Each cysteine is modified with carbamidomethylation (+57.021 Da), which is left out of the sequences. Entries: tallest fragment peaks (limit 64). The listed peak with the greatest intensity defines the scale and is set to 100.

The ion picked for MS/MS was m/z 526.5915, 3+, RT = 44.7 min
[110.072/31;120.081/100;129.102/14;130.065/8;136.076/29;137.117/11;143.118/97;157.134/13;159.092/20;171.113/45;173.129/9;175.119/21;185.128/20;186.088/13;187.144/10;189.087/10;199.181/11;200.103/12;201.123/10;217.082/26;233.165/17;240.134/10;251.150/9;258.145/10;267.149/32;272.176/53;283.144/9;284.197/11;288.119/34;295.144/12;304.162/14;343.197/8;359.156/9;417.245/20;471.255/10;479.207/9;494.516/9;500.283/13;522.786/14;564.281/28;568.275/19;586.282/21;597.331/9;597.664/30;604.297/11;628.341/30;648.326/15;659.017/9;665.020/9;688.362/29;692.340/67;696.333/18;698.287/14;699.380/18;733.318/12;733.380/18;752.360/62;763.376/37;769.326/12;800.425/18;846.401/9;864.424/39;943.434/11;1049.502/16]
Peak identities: 143.118 a2 | 171.113 b2 | 175.119 y1 | 200.103 internal AAG | 240.134 b3-H2O | 258.145 b3 | 288.119 internal SEA | 304.162 y2 | 359.156 internal SEAA | 417.245 y3 | 500.283 y4-CH4SO | 564.281 y4 | 568.275 b7-H2O | 586.282 b7 | 628.341 y5-CH4SO | 692.340 y5 | 696.333 b8-H2O | 699.380 y6-CH4SO | 752.360 y14-NH3++ | 763.376 y6 | 800.425 y7-CH4SO | 864.424 y7 | 1049.502 y9
Candidates, best first: {"GLSEAAGQTAQM(+15.99)LER": 0.99}
Mods: oxidation on M12; Formula: C63H108N20O25S; Share of listed intensity explained: 48%; Protein: Chromosome-associated kinesin KIF4A (KIF4A, O95239); Order not fixed by the main ion series: G1-L2, E4-A6

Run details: The specimen is from Homo sapiens. Sample details: strain: A549; material: cells; treatment: TNF-alpha; extract: diGly ubiquitin remnant enrichment, SCX fractionation; method: SILAC labelling; fraction: 5. Digestion: trypsin. Dissociation method: HCD.